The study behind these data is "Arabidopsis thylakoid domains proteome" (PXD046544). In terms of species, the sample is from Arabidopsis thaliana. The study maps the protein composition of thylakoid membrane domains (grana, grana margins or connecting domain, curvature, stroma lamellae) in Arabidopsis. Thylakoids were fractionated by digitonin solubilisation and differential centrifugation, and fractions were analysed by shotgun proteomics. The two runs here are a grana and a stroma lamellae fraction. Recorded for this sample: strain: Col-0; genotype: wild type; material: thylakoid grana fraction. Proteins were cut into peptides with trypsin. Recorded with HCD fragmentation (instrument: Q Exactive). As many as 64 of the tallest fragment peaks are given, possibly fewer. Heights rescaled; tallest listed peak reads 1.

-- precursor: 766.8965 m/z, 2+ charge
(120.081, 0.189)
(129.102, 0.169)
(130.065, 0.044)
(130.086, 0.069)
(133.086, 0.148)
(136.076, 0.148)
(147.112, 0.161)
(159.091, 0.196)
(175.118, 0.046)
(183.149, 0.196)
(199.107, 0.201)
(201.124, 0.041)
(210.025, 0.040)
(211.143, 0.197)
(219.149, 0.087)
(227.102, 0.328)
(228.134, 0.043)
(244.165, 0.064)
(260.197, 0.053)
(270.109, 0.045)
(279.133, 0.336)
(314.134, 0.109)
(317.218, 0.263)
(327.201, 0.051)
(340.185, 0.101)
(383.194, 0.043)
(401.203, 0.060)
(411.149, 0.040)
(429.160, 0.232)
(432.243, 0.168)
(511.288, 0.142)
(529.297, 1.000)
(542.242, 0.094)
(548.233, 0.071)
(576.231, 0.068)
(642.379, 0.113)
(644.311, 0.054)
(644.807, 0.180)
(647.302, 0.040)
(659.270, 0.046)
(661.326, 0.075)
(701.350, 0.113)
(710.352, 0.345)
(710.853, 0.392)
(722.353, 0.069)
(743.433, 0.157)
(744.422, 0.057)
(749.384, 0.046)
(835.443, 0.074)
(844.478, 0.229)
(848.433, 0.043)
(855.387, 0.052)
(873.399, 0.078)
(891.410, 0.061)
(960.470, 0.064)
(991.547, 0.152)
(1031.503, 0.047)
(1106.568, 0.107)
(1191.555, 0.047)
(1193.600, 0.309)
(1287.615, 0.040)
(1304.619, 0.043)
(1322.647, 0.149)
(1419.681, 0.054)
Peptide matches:
* LPESDFTTLPN(+0.98)GLK (99%)
Mods: deamidation on N11
Calculated mass: 1531.7770 Da
Precursor error: +1.0 ppm
Bonds covered: 13 of 13
Observed mass: 1531.778 Da
Ions assigned: 120.081 -> immonium F | 129.102 -> y1-H2O+ | 130.086 -> y1-NH3+ | 147.112 -> y1+ | 183.149 -> a2+ | 199.107 -> internal PE-CO | 211.143 -> b2+ | 227.102 -> internal PE | 260.197 -> y2+ | 270.109 -> internal PN(+0.98)G | 314.134 -> internal PES | 317.218 -> y3+ | 340.185 -> b3+ | 383.194 -> internal LPN(+0.98)G | 429.160 -> internal PESD | 432.243 -> y4+ | 529.297 -> y5+ | 542.242 -> b5+ | 576.231 -> internal PESDF | 642.379 -> y6+ | 701.350 -> y13-H2O++ | 710.352 -> y13++ | 710.853 -> y13++ 13C | 743.433 -> y7+ | 844.478 -> y8+ | 873.399 -> b8-H2O+ | 891.410 -> b8+ | 991.547 -> y9+ | 1106.568 -> y10+ | 1193.600 -> y11+ | 1304.619 -> y12-H2O+ | 1322.647 -> y12+ | 1419.681 -> y13+